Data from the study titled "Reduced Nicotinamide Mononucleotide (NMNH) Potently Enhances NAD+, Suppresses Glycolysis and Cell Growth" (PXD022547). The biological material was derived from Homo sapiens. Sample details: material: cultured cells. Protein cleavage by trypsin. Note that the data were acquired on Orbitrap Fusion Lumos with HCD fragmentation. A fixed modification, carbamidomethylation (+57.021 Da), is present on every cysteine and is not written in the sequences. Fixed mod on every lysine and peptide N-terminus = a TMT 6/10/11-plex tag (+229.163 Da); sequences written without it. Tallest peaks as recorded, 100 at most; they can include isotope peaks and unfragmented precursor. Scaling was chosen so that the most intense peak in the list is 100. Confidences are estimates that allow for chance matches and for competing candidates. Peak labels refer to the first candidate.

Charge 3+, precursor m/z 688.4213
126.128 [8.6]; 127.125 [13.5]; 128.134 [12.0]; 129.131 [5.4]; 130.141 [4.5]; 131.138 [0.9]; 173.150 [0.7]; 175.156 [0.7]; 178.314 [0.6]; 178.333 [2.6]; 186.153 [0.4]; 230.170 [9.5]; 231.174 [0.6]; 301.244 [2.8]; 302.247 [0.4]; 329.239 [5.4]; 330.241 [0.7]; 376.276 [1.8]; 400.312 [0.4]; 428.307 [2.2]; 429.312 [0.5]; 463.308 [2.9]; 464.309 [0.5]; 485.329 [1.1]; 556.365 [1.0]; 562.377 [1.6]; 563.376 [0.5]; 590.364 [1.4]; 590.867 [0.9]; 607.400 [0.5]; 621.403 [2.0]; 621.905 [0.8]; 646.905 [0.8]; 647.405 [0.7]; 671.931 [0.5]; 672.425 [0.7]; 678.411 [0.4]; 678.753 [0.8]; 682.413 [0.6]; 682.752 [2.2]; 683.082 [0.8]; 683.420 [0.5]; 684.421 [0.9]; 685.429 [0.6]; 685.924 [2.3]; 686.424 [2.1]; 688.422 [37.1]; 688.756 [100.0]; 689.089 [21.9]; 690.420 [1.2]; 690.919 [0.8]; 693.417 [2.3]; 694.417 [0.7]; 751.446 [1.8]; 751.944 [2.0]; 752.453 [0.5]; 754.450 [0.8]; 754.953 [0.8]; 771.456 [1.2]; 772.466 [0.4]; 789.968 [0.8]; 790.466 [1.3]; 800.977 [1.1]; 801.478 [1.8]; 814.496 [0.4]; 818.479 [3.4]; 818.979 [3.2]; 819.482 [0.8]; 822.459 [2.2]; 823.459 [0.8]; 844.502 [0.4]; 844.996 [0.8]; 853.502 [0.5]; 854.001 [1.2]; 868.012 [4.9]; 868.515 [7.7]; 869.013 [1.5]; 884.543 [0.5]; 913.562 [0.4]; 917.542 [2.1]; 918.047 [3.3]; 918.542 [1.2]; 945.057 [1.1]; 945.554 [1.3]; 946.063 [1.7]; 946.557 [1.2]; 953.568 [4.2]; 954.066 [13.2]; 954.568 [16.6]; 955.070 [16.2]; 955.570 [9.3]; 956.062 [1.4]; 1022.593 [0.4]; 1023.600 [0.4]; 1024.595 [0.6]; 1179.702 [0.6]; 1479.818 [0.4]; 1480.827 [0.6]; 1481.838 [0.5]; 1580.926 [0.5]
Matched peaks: 376.276 [y1 +K]; 463.308 [y2 +S]; 562.377 [y3 +V]; 693.417 [y4 +M]; 822.459 [y5 +E]; 590.364 [y6++ +K]; 646.905 [y7++ +L]; 690.420 [y8++ +S]; 754.450 [y9++ +Q]; 789.968 [y10++ +A]; 818.479 [y11++ +G]; 868.012 [y12++ +V]; 329.239 [b1 +V]; 428.307 [b2 +V]; 485.329 [b3 +G]; 556.365 [b4 +A]; 684.421 [b5 +Q]; 771.456 [b6 +S]; 884.543 [b7 +L]; 621.403 [b8++ +K]; 685.924 [b9++ +E]; 751.446 [b10++ +M]; 800.977 [b11++ +V]; 844.502 [b12++ +S]; 301.244 [a1]; 400.312 [a2]; 682.413 [parent-H2O+++]; 682.752 [parent-NH3+++]; 688.422 [parent+++]; 230.170 [intact tag]; 126.128 [tag reporter]; 127.125 [tag reporter]; 128.134 [tag reporter]; 129.131 [tag reporter]; 130.141 [tag reporter]; 131.138 [tag reporter]; 231.174 [intact tag iso1]; 302.247 [a1 iso1]; 330.241 [b1 iso1]; 429.312 [b2 iso1]; 464.309 [y2 iso1]; 563.376 [y3 iso1]; 590.867 [y6++ iso1]; 621.905 [b8++ iso1]; 647.405 [y7++ iso1]; 683.082 [parent-NH3+++ iso1]; 683.420 [parent-NH3+++ iso2]; 685.429 [b5 iso1]; 686.424 [b9++ iso1]; 690.919 [y8++ iso1]; 694.417 [y4 iso1]; 751.944 [b10++ iso1]; 754.953 [y9++ iso1]; 772.466 [b6 iso1]; 790.466 [y10++ iso1]; 801.478 [b11++ iso1]; 818.979 [y11++ iso1]; 819.482 [y11++ iso2]; 823.459 [y5 iso1]; 844.996 [b12++ iso1]; 868.515 [y12++ iso1]; 869.013 [y12++ iso2]
Best candidate: VVGAQSLKEMVSK, 0.99
Modified residues: only the fixed ones
Monoisotopic mass: 2062.2429 Da
Cleavages seen: 12 of 12
Protein: 6-phosphogluconate dehydrogenase, decarboxylating (PGD, P52209)
Measured neutral mass: 2062.242 Da
Residues whose order the peaks leave open: none